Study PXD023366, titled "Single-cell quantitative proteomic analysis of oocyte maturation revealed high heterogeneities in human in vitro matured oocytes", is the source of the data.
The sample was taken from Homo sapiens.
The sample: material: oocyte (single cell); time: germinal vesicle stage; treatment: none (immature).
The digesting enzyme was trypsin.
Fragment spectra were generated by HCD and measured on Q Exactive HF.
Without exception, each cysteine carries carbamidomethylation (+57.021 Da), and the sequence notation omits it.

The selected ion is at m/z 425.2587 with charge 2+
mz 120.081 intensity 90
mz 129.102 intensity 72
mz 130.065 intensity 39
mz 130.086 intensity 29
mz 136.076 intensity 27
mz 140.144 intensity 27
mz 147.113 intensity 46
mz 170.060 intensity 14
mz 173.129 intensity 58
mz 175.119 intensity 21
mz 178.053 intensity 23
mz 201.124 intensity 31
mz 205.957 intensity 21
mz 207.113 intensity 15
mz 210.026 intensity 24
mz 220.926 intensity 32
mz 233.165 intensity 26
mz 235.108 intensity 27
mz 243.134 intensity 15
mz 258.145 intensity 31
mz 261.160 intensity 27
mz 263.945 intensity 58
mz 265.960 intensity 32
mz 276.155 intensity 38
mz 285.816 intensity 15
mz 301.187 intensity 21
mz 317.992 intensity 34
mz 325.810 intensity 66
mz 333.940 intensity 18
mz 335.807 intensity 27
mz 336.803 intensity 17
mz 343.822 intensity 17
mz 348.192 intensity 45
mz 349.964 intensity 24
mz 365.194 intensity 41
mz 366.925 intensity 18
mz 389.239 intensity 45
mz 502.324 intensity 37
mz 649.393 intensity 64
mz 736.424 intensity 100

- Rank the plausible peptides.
  LSFLLEK - 0.98

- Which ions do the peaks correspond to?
  y1 147.113 | y2 276.155 | y3 389.239 | y4 502.324 | y5 649.393 | y6 736.424 | b2 201.124 | b3 348.192 | y1-H2O 129.102 | y1-NH3 130.086 | y2-H2O 258.145 | a2 173.129 | int(SF-CO) 207.113 | int(FL-CO) 233.165 | int(SF) 235.108 | int(LE) 243.134 | int(FL) 261.160 | Imm-F 120.081

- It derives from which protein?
  Cyclin-I (CCNI, Q14094), residues 12 to 18.

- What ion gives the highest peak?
  The m/z 736.424 peak is y6, meaning the last 6 residues (SFLLEK), charge 1+.